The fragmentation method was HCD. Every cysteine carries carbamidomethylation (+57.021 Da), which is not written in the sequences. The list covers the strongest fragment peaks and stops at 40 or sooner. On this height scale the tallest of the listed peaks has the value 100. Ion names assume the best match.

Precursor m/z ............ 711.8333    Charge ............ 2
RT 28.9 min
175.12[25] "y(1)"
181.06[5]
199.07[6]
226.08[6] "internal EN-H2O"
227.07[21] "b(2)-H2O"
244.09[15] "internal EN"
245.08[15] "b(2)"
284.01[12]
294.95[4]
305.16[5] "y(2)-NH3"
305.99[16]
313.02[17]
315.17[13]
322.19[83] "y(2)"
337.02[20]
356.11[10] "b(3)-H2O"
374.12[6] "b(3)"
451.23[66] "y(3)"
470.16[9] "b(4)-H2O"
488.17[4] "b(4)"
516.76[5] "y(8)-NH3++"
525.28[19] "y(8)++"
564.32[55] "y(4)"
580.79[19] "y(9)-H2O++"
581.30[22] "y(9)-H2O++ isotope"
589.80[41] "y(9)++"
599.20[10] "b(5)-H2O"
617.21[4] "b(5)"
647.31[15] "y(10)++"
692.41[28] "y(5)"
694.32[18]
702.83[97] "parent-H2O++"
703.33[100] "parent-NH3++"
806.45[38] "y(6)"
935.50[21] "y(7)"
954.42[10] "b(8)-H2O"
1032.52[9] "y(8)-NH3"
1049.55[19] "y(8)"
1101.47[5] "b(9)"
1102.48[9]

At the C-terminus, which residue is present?
R, that is, arginine.

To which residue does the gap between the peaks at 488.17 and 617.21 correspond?
The separation is 129.04, consistent with glutamate (E) at residue mass 129.04.

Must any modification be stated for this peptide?
No modification to report.

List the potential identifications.
EDENENKIEFR (confidence 0.99)

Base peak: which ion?
The signal at m/z 703.33 is annotated parent-NH3++: the whole peptide after loss of ammonia.

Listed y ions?
y1, y2, y3, y4, y5, y6, y7, y8, y9 and y10.

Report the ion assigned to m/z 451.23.
m/z 451.23 = y(3); the last 3 residues (EFR), charge 1+.

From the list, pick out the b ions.
b2, b3, b4, b5 and b9.